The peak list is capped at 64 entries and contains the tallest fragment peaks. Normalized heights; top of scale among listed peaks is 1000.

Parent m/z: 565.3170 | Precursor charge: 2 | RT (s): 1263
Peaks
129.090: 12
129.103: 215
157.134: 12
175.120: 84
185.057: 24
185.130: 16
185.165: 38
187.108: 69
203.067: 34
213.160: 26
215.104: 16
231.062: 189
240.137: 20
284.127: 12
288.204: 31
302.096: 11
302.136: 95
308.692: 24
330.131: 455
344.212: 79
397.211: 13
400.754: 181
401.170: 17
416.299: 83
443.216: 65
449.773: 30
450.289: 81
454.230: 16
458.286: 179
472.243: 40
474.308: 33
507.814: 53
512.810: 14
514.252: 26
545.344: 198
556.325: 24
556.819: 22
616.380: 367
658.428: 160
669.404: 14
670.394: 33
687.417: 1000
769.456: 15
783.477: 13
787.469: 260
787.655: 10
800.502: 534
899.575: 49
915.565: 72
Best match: DDVIAAEKLR, 0.99
Calculated monoisotopic mass: 1128.6139 Da
Precursor mass error: +4.9 ppm
Share of listed intensity explained: 75%
Cleavages seen: 8 of 9
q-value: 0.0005
Precursor neutral mass: 1128.619 Da
Peptide ends: one end was not made by the enzyme
Order not fixed by the main ion series: none
Assignments:
internal-IA-CO: 157.134
y1: 175.120
internal-IA: 185.130
internal-VI-CO: 185.165
internal-DV-CO: 187.108
a2: 203.067
internal-VI: 213.160
internal-DV: 215.104
b2: 231.062
y2: 288.204
a3: 302.136
y5++: 308.692
b3: 330.131
y6++: 344.212
y7++: 400.754
y3: 416.299
b4: 443.216
y8++: 450.289
b5: 514.252
y4: 545.344
y5: 616.380
y6-H2O: 669.404
y6-NH3: 670.394
y6: 687.417
y7-NH3: 783.477
y7: 800.502
y8: 899.575

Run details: Species in the dataset: Nitratidesulfovibrio vulgaris str. Hildenborough and Methanococcus maripaludis S2. Digestion protease: trypsin. Instrument: Orbitrap Exploris 480 (fragmentation by HCD).